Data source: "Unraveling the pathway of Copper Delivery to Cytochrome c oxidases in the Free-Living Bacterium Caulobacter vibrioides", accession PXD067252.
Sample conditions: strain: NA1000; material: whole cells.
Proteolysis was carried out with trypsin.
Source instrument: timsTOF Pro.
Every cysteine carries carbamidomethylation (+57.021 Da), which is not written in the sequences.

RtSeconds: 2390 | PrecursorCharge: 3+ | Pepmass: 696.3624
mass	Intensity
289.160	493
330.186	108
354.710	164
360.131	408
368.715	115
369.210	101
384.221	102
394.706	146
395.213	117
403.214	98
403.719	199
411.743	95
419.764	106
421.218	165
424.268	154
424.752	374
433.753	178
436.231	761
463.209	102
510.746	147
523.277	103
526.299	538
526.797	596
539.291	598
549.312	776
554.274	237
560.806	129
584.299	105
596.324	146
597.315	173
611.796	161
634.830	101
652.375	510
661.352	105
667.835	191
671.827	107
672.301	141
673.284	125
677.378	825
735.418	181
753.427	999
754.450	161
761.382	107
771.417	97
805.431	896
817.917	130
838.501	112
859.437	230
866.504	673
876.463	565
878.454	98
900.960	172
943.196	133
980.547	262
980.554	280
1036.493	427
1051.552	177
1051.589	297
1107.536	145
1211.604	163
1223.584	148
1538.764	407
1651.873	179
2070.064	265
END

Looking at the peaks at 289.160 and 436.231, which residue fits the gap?
The difference is 147.071, which corresponds to phenylalanine (F), residue mass 147.068.

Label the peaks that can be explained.
m/z 289.160: y(3)
m/z 360.131: CAQ internal
m/z 394.706: y(7)-NH3++
m/z 403.214: y(7)++
m/z 424.268: b(4)
m/z 424.752: b(8)-H2O++
m/z 433.753: b(8)++
m/z 436.231: y(4)
m/z 526.299: b(10)++
m/z 526.797: b(10)++ isotope
m/z 539.291: b(5)
m/z 549.312: y(5)
m/z 554.274: y(10)++
m/z 597.315: b(11)-H2O++
m/z 652.375: b(6)
m/z 667.835: y(12)++
m/z 677.378: y(6)
m/z 735.418: b(7)-H2O
m/z 753.427: b(7)
m/z 761.382: b(14)-NH3++
m/z 805.431: y(7)
m/z 817.917: b(15)-NH3++
m/z 859.437: y(8)-NH3
m/z 866.504: b(8)
m/z 876.463: y(8)
m/z 980.554: b(9)
m/z 1036.493: y(9)
m/z 1051.589: b(10)
m/z 1107.536: y(10)
m/z 1211.604: b(11)
m/z 1538.764: b(14)
m/z 1651.873: b(15)

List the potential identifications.
RLPGDITLNACAQQLFGGR
Reliability: very strong, 99%

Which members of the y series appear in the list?
y3, y4, y5, y6, y7, y8, y9, y10 and y12.

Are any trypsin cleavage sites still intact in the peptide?
Total missed: 1 (after R1).

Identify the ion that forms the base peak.
You are looking at b(7) at m/z 753.427, which corresponds to the first 7 residues (RLPGDIT), charge 1+.

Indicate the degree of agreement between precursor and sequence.
The calculated m/z comes out at 696.3653, for an error of -4.2 ppm.